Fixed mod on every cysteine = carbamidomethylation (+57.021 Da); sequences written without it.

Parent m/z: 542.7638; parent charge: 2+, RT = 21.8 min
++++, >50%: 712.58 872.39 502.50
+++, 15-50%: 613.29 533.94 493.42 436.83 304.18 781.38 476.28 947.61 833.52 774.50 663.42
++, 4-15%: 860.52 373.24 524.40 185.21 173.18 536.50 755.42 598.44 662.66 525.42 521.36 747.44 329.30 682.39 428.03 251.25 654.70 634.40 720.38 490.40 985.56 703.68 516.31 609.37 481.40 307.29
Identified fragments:
a2	185.21
y2	304.18
y5++	307.29
b3	373.24
y7++	436.83
y4	476.28
y8++	493.42
precursor-H2O++	533.94
b5	609.37
y5	613.29
y6	712.58
b7	781.38
y7	872.39
y8	985.56
Likeliest peptide: VLCVHGDER - confident
PTMs: only the fixed ones
Error: -0.1 ppm
Share of listed intensity explained: 59%
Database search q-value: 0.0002
Neutral mass: 1083.513 Da
Stretches of unproven order: G6-D7, E8-R9

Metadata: Experimental condition: run type: fraction series; organism: Candidatus Nanohaloarchaeum antarcticus with Halorubrum lacusprofundi (enrichment co-culture); material: cells (whole cell protein extract); extract: SDS-PAGE gel slice, in-gel trypsin digest; fraction: gel slice 95-175 kDa. Cleaved with trypsin. Which instrument? Orbitrap Fusion Lumos. Fragment masses are of low resolution, good to about 0.5 m/z.